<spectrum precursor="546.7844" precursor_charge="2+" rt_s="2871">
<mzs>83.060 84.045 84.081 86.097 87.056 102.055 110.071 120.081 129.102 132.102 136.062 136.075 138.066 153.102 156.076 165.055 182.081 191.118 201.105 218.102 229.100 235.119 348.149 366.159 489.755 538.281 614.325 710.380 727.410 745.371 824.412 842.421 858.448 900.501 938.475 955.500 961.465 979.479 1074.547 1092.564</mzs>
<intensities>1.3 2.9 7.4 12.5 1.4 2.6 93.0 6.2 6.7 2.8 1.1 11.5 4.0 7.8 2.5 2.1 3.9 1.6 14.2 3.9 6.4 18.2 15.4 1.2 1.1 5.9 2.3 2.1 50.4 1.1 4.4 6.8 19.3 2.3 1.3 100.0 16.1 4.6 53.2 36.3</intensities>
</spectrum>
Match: HPMPRVNEI (confidence 0.98)
Formula: C47H77N15O13S
Theoretical neutral mass: 1091.5546 Da
Matched intensity: 74%
Backbone bonds with an ion: 4 of 8
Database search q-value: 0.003
Protein: Multifunctional protein CAD (CAD, P27708)
Taxon: Homo sapiens
Order not shown by the fragments: P4-E8
What each peak is: immonium E-H2O 84.05, immonium L/I 86.10, immonium N 87.06, immonium E 102.06, immonium H 110.07, y1 132.10, internal-PM-CO 201.11, internal-PM 229.10, b2 235.12, b3-H2O 348.15, b3 366.16, y6-NH3 710.38, y6 727.41, y7 858.45, y8-NH3 938.48, y8 955.50, b8 961.47, p 1092.56

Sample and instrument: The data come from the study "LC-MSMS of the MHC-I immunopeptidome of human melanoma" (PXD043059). The material is from Homo sapiens. Sample conditions: extract: MHC class I immunoprecipitated peptides. Enzyme field: none; sample not digested. Spectra from orbitrap.